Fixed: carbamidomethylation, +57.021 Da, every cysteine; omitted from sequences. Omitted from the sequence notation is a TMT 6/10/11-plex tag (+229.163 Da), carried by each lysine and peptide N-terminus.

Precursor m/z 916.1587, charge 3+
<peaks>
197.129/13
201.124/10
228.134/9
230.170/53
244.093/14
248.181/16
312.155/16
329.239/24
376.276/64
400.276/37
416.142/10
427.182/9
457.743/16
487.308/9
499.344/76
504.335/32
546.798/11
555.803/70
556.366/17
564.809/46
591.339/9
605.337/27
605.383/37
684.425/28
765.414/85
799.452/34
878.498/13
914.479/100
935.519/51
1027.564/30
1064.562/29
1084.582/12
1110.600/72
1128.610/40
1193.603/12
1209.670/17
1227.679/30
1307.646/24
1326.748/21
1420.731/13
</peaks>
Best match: VAVGQDDLTVVLNEEGICTQK
How sure: 0.99
PTMs: only the fixed ones
Molecular formula: C112[13C]8H202N28[15N]2O40S
Share of listed intensity explained: 80%
Taxon: Homo sapiens
Measured neutral mass: 2745.454 Da
Order not fixed by the main ion series: none
Identified fragments: 201.124 is int. TV; 228.134 is int. LN; 230.170 is cleaved tag; 244.093 is int. QD; 329.239 is b1; 376.276 is y1; 400.276 is b2; 416.142 is int. GQDD; 487.308 is y2-NH3; 499.344 is b3; 504.335 is y2; 556.366 is b4; 605.383 is y3; 684.425 is b5; 765.414 is y4; 799.452 is b6; 878.498 is y5; 914.479 is b7; 935.519 is y6; 1027.564 is b8; 1064.562 is y7; 1110.600 is b9-H2O; 1128.610 is b9; 1193.603 is y8; 1209.670 is b10-H2O; 1227.679 is b10; 1307.646 is y9; 1326.748 is b11; 1420.731 is y10

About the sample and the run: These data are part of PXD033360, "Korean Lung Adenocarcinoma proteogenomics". Species of origin: Homo sapiens. The sample: material: lung tissue; clinical group: never-smoker lung adenocarcinoma without EGFR or ALK alteration; extract: tryptic peptides, high-pH reversed-phase fraction, global proteome; fraction: 8. The protein sample was treated with trypsin for digestion. The instrument in this experiment was Q Exactive; ions were fragmented by HCD.